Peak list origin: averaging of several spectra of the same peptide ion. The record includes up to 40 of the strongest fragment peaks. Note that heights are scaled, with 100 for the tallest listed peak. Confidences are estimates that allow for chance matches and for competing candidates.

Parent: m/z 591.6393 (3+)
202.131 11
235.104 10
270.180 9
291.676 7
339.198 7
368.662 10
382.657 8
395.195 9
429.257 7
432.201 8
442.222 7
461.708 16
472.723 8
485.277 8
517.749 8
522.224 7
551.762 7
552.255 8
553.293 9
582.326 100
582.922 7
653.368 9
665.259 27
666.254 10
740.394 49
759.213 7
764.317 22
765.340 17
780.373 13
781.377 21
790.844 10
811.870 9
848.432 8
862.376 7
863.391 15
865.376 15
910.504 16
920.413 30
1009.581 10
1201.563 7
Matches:
1. MKEEM[Oxidation]VVGLSAPGPVGR	uncertain, 50%
2. M[Oxidation]KEEMVVGLSAPGPVGR	uncertain, 45%
Marked peaks, assuming the first:
- 485.28: y5
- 582.33: y6
- 653.37: y7
- 740.39: y8
- 910.50: y10
- 1009.58: y11
- 665.26: b5
- 764.32: b6
- 863.39: b7
- 432.20: b7 2+
- 920.41: b8
- 551.76: b10-H2O 2+
- 552.26: b10-NH3 2+
- 270.18: int VGL
- 666.25: b5 isotope

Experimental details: Sample source (organism): Zea mays. Fragment ions were generated by CID.